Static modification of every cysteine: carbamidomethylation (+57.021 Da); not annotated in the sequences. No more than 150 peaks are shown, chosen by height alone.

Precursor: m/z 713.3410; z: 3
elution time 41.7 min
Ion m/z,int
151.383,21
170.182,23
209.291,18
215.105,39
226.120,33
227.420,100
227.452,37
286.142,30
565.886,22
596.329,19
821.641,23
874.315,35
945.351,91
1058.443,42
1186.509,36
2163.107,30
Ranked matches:
* VDALSPQLQQLACECYSR (90%)
Formula: C89H144N26O31S2
Calculated monoisotopic mass: 2136.9932 Da
Precursor mass error: +3.7 ppm
Share of listed intensity explained: 51%
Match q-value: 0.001
Protein: Proline-, glutamic acid- and leucine-rich protein 1 (PELP1, Q8IZL8)
Protein positions: 225-242
Stretches of unproven order: V1-D2, L4-Q9, C13-R18
Peak annotations: 215.105 = b2, 226.120 = int(PQ), 286.142 = b3, 874.315 = y6, 945.351 = y7, 1058.443 = y8, 1186.509 = y9

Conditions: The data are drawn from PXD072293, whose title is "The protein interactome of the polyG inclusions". This sample is of Homo sapiens origin. Conditions of this sample: strain: HEK293T; material: cells; genotype: nuclear polyG-EGFP overexpression; treatment: transfection with polyG-EGFP plasmid; time: 48 hours post transfection; extract: purified sarcosyl-insoluble inclusion fraction. Enzyme: trypsin. Acquisition details: instrument timsTOF Pro, fragmentation HCD.